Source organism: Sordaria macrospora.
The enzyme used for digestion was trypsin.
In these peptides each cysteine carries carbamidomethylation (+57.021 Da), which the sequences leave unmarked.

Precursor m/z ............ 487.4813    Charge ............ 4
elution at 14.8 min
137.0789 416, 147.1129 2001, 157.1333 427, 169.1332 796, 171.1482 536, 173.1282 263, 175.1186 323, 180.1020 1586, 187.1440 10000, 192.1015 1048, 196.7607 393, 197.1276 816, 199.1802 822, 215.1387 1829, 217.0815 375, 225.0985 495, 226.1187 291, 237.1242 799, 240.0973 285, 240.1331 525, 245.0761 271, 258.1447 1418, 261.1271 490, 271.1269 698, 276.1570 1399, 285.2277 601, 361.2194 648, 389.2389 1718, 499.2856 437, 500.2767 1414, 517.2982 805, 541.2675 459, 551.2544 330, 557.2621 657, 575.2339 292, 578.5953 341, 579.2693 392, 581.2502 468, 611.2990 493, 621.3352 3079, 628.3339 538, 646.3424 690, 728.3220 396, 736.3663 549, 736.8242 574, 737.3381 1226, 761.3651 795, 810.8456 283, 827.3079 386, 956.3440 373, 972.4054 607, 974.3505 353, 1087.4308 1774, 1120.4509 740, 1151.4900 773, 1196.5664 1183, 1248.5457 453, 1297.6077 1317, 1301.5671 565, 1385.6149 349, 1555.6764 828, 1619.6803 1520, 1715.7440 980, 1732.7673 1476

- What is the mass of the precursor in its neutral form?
  Applying (m/z − 1.00728) × 4 yields 1945.896 Da.

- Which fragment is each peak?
    147.1129 y1
  276.1570 y2
  389.2389 y3
  517.2982 y4
  646.3424 y5
  761.3651 y6
  1120.4509 y9
  1248.5457 y10
  1385.6149 y11
  736.8242 y12^2
  1619.6803 y13
  1732.7673 y14
  215.1387 b2
  1301.5671 b11
  258.1447 y2-H2O
  499.2856 y4-H2O
  500.2767 y4-NH3
  628.3339 y5-H2O
  728.3220 y12-NH3^2
  1555.6764 y13-CH4SO
  1715.7440 y14-NH3
  197.1276 b2-H2O
  187.1440 a2
  217.0815 internal-DE-CO
  225.0985 internal-SH
  245.0761 internal-DE
  261.1271 internal-LM(+15.99)

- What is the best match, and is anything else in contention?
  TLLM(+15.99)SHKDEDDEQLEK, 99%

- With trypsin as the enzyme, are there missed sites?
  1, namely after K7.

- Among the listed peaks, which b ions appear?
  b2 and b11.

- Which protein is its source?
  CNH domain-containing protein (SMACR_02300, A0A8S9A1D7), residues 628 to 643.